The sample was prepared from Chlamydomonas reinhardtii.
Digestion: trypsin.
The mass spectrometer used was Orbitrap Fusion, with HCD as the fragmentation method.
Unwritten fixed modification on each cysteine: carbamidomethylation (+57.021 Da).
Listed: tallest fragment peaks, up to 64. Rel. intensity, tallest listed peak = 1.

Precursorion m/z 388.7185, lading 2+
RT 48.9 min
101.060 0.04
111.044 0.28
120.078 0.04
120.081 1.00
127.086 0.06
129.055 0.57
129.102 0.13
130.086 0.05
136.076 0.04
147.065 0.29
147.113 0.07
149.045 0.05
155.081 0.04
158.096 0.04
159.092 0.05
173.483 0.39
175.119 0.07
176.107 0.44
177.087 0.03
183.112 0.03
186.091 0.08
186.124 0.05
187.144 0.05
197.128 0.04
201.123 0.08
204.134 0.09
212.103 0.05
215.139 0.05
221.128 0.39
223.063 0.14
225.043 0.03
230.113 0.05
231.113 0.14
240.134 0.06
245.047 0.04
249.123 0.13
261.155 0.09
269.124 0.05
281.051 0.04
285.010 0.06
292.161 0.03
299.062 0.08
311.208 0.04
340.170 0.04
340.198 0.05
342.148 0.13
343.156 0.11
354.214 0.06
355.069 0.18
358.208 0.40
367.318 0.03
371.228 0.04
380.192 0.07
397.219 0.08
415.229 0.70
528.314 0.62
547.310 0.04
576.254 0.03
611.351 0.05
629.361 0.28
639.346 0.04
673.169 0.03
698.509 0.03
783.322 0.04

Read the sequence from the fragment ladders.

Precursor m/z 388.7185 at 2+ works out to 775.422 Da neutral mass.

We read the y series from the C-terminus, starting from water plus a proton (19.018):
y1 147.113: +128.095 = K
y2 204.134: +57.021 = G
y3 261.155: +57.021 = G
y4 358.208: +97.053 = P
y5 415.229: +57.021 = G
y6 528.314: +113.085 = L/I
y7 629.361: +101.047 = T
Delta (MH+ - last y): 147.07 = F

Result: FTLGPGGK, 775.423 Da (calculated). These steps cannot tell L from I.

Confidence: very high
Ions assigned:
120.081: F immonium
127.086: int(GP-CO)
129.102: y1-H2O+
130.086: y1-NH3+
147.113: y1+
155.081: int(GP)
186.124: y2-H2O+
187.144: int(TL-CO)
197.128: int(TL-H2O)
204.134: y2+
212.103: int(GPG)
215.139: int(TL)
221.128: a2+
231.113: b2-H2O+
249.123: b2+
261.155: y3+
269.124: int(GPGG)
340.198: y4-H2O+
358.208: y4+
415.229: y5+
528.314: y6+
611.351: y7-H2O+
629.361: y7+